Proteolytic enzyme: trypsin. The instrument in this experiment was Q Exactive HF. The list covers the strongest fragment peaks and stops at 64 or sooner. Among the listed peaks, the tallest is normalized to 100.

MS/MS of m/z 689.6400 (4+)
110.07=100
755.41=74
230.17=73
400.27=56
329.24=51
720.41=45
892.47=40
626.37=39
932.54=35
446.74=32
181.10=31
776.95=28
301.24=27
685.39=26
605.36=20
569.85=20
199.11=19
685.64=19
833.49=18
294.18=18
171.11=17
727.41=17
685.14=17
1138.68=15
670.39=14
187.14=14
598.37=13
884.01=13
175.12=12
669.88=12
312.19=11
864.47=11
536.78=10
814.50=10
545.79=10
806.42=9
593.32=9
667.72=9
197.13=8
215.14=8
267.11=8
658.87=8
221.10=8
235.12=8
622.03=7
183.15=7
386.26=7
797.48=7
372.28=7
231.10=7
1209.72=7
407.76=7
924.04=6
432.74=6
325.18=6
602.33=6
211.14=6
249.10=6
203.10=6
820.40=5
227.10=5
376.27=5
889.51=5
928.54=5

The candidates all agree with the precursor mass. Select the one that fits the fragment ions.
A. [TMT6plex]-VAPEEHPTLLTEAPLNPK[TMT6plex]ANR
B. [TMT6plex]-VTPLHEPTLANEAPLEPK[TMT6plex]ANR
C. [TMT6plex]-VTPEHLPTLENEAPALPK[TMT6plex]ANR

The answer is [TMT6plex]-VAPEEHPTLLTEAPLNPK[TMT6plex]ANR, option A.

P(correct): 99%
Peak assignments: 110.07 = imm(H) | 755.41 = b5 | 230.17 = cleaved tag | 400.27 = b2 | 329.24 = b1 | 720.41 = y11^2+ | 892.47 = b6 | 626.37 = b4 | 932.54 = y15^2+ | 446.74 = b6^2+ | 181.10 = int(PT-H2O) | 776.95 = y12^2+ | 301.24 = a1 | 685.39 = precursor-NH3^4+ | 605.36 = y9^2+ | 569.85 = y8^2+ | 199.11 = int(PT) | 685.64 = precursor-NH3^4+ 13C | 833.49 = y13^2+ | 294.18 = int(PTL-H2O) | 171.11 = int(PT-CO) | 727.41 = a5 | 685.14 = precursor-H2O^4+ | 1138.68 = y8 | 670.39 = y10^2+ 13C | 187.14 = int(TL-CO) | 598.37 = a4 | 884.01 = y14^2+ | 175.12 = y1 | 669.88 = y10^2+ | 312.19 = int(PTL) | 864.47 = a6 | 536.78 = b8-H2O^2+ | 814.50 = y5 | 545.79 = b8^2+ | 593.32 = b9-H2O^2+ | 667.72 = y16^3+ | 197.13 = int(TL-H2O) | 215.14 = int(TL) | 267.11 = int(EH) | 658.87 = b10^2+ | 235.12 = int(HP) | 622.03 = y15^3+ | 183.15 = int(PL-CO) | 797.48 = y5-NH3 | 372.28 = a2 | 231.10 = int(TE) | 1209.72 = y9 | 407.76 = y5^2+ | 325.18 = int(PLN) | 602.33 = b9^2+ | 211.14 = int(PL) | 249.10 = int(EH-H2O) | 203.10 = int(TE-CO) | 227.10 = int(PE) | 928.54 = y6